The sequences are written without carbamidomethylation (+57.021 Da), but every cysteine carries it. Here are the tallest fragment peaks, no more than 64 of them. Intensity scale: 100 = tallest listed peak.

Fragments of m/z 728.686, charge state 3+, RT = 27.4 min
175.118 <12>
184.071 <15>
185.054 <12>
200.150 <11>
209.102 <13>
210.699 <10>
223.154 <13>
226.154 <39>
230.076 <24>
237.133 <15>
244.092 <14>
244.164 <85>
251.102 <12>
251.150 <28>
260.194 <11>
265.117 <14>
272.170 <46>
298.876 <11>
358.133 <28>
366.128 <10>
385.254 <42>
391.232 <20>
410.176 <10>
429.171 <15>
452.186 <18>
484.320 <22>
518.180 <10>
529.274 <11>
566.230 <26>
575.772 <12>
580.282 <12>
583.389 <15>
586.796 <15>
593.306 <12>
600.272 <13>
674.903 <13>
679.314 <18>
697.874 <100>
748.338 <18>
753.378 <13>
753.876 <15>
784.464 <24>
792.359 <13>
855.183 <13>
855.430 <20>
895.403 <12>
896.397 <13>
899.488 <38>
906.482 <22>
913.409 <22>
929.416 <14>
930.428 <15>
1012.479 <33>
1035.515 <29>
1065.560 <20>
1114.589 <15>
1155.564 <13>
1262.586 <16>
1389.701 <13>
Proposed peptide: NDQAHISFVHEANKW[+15.9949]FPK
Certainty: 90%
Explained intensity: 40%
Bonds covered: 12 of 17
Source protein: ThuA-like domain-containing protein (Fjoh_2624, A5FGM0)
Protein's organism: Flavobacterium johnsoniae
Observed mass: 2183.036 Da
Order not shown by the fragments: N1-D2, S7-F8, A12-K14, P17-K18
Annotation: 244.164 -> y2, 391.232 -> y3, 593.306 -> y4, 906.482 -> y7, 1035.515 -> y8, 586.796 -> y9++, 753.378 -> y12++, 230.076 -> b2, 358.133 -> b3, 429.171 -> b4, 566.230 -> b5, 679.314 -> b6, 913.409 -> b8, 1012.479 -> b9, 226.154 -> y2-H2O, 1155.564 -> y9-NH3, 748.338 -> b7-H2O, 895.403 -> b8-H2O, 452.186 -> DQAH internal, 753.876 -> y12++ iso1

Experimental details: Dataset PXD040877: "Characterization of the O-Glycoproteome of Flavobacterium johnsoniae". Sample organism: Flavobacterium johnsoniae UW101. Sample details: strain: UW101; material: soluble fraction; extract: SDS-PAGE gel bands, trypsin digest. The peptides result from digestion with trypsin. Source instrument: Orbitrap Fusion Lumos.